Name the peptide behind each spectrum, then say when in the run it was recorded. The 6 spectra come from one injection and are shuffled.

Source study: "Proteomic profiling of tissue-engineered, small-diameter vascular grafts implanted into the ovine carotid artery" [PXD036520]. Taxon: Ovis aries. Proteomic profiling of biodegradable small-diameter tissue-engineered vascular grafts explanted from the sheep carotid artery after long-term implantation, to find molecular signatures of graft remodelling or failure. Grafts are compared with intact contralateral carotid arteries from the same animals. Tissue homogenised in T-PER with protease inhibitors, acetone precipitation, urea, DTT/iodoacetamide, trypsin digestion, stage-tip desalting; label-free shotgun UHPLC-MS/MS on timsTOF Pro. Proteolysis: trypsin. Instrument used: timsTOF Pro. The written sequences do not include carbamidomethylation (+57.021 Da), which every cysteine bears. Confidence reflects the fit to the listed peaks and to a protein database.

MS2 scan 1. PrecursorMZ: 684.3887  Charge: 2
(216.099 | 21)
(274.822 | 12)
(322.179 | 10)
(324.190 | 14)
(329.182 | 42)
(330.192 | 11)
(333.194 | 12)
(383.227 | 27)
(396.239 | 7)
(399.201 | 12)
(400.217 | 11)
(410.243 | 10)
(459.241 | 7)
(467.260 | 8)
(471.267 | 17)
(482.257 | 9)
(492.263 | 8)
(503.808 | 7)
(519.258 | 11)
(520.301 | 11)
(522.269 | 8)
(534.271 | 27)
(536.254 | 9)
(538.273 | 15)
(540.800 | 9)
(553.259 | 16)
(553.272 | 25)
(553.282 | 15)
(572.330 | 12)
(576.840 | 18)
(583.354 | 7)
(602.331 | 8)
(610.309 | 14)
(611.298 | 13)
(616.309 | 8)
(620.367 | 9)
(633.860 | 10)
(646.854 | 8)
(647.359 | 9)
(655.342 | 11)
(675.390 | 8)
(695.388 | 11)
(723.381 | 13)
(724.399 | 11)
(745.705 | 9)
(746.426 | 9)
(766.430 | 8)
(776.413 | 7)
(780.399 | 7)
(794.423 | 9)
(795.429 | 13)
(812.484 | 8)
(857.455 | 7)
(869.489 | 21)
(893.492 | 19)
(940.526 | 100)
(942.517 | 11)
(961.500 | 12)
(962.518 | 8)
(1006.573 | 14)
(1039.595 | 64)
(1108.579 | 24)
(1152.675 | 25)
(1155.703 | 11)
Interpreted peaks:
869.489,y7
940.526,y8
1039.595,y9
520.301,y9²⁺
1152.675,y10
576.840,y10²⁺
216.099,b2
329.182,b3
1108.579,b10
410.243,b4-H2O
482.257,b5-NH3
602.331,b11-H2O²⁺
Possible peptides:
#1 SQLVAGKNYFIK, probability 99%
tR = 21.2 min

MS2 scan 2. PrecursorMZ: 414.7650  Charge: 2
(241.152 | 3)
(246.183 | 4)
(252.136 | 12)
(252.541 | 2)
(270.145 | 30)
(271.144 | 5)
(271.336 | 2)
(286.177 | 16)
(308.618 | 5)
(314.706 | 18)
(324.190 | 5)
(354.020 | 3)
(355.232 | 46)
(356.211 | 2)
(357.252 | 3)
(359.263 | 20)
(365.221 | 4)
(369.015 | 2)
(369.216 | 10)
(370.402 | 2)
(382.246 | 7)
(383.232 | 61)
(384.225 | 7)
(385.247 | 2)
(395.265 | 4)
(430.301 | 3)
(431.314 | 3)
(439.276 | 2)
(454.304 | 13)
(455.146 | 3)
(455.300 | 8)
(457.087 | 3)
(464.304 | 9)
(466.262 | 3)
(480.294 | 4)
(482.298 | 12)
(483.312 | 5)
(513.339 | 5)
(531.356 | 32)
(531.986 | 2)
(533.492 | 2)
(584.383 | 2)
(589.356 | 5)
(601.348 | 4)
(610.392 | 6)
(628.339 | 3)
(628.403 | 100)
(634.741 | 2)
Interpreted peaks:
246.183,y2
359.263,y3
430.301,y4
531.356,y5
628.403,y6
314.706,y6²⁺
513.339,y5-H2O
610.392,y6-H2O
252.136,int(PTA-H2O)
270.145,int(PTA)
286.177,int(TAL)
383.232,int(LPTA)
385.247,int(TALV)
482.298,int(PTALV)
Possible peptides:
#1 SLPTALVK, probability 99%
tR = 21.5 min

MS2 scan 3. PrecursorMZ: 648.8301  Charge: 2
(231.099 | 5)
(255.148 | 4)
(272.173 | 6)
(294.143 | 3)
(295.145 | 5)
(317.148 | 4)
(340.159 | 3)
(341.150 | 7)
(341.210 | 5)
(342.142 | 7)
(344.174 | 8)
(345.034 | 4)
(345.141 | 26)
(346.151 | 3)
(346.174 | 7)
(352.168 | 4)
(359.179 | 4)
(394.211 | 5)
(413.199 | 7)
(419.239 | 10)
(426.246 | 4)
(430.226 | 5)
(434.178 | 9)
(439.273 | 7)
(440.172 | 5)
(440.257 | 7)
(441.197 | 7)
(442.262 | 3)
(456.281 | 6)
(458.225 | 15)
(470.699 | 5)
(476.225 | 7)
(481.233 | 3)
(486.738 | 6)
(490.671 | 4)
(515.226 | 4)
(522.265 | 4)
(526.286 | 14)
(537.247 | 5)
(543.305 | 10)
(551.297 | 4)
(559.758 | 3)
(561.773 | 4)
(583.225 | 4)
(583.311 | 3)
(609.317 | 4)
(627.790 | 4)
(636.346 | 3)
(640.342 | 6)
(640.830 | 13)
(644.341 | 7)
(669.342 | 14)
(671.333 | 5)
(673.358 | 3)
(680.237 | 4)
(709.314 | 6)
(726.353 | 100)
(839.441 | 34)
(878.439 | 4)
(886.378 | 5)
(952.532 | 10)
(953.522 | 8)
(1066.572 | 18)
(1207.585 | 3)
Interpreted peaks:
272.173,y2
419.239,y3
669.342,y5
726.353,y6
839.441,y7
952.532,y8
1066.572,y9
231.099,b2
345.141,b3
458.225,b4
878.439,b8
255.148,y2-NH3
441.197,b4-NH3
317.148,a3
Possible peptides:
#1 TENLLGSYFPR, probability 99%
tR = 37.3 min

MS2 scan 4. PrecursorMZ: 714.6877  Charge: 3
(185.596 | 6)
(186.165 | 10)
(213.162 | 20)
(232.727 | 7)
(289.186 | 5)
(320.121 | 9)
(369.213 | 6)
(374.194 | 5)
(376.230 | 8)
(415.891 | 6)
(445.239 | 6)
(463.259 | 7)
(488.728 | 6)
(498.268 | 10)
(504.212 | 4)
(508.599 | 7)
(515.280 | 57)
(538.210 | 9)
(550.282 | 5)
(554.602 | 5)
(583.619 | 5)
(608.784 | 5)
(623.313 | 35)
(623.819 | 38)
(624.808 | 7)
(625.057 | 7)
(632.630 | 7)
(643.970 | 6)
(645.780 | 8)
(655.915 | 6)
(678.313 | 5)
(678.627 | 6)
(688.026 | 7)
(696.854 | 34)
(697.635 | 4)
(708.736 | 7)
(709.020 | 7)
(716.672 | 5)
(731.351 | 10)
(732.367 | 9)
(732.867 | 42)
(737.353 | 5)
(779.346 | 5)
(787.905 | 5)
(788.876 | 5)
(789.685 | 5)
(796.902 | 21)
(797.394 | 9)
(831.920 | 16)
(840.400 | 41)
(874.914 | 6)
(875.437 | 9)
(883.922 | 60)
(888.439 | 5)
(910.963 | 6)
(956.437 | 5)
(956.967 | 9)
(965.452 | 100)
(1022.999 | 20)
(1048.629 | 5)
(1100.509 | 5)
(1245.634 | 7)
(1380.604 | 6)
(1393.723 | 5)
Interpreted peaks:
289.186,y3
515.280,y5
1245.634,y11
623.313,y11²⁺
696.854,y12²⁺
732.367,y13²⁺
796.902,y14²⁺
840.400,y15²⁺
883.922,y16²⁺
965.452,y17²⁺
643.970,y17³⁺
213.162,b2
376.230,b3
463.259,b4
550.282,b5
874.914,y16-H2O²⁺
956.437,y17-H2O²⁺
445.239,b4-H2O
709.020,precursor-NH3³⁺
731.351,int(PTNFRD)
623.819,y11²⁺ 13C
Possible peptides:
#1 VLYSSEAFPTNFRDPEAAK, probability 99%
tR = 31.2 min

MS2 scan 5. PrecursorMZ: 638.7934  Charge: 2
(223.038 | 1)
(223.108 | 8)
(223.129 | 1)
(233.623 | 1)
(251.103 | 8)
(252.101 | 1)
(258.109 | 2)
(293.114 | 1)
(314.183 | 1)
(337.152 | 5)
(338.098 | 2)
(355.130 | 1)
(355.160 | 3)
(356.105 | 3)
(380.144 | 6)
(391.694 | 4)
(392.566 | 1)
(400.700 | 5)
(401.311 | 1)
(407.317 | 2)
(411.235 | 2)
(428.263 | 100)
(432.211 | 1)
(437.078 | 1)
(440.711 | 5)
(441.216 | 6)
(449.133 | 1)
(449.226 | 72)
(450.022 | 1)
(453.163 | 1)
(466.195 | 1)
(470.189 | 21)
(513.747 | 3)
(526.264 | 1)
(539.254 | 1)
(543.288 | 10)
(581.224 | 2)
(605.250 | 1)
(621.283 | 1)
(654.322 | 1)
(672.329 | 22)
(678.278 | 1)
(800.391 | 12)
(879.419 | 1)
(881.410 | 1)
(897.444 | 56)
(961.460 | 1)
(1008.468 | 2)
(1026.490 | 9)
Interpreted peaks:
428.263,y4
543.288,y5
672.329,y6
800.391,y7
400.700,y7²⁺
897.444,y8
449.226,y8²⁺
1026.490,y9
513.747,y9²⁺
251.103,b2
380.144,b3
605.250,b5
314.183,y3-NH3
411.235,y4-NH3
526.264,y5-NH3
654.322,y6-H2O
391.694,y7-H2O²⁺
440.711,y8-NH3²⁺
1008.468,y9-H2O
223.108,a2
258.109,int(QE)
293.114,int(YE)
337.152,int(EPQ-H2O)
355.160,int(EPQ)
470.189,int(PQED)
441.216,y8-NH3²⁺ 13C
Possible peptides:
#1 SYEPQEDPGVR, probability 99%
tR = 12.2 min

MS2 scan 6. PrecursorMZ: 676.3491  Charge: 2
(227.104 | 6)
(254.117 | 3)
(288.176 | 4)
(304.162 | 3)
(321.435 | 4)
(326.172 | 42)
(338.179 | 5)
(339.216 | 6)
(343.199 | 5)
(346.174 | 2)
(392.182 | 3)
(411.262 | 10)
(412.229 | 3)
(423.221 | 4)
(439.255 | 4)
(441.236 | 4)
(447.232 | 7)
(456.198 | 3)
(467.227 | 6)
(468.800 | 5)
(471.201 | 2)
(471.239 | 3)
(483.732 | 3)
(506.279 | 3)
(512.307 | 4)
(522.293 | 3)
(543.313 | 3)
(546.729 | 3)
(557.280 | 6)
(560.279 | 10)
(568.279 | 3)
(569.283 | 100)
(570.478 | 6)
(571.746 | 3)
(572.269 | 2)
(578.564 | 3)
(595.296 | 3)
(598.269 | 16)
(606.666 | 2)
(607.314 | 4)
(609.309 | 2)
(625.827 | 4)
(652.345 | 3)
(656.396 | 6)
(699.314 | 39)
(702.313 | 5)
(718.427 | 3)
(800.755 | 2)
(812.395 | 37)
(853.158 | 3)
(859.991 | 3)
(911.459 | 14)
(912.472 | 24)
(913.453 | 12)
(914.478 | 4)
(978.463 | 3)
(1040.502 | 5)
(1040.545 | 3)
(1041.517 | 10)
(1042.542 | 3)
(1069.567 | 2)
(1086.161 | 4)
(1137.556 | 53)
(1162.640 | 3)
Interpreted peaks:
338.179,y2
467.227,y3
598.269,y4
699.314,y5
812.395,y6
911.459,y7
1040.502,y8
1137.556,y9
569.283,y9²⁺
625.827,y10²⁺
441.236,b4
447.232,y7-H2O²⁺
560.279,y9-H2O²⁺
423.221,b4-H2O
522.293,b5-H2O
227.104,int(PE)
326.172,int(PEV)
439.255,int(LPEV)
Possible peptides:
#1 TLPEVLTMEYR, probability 99%
tR = 37.4 min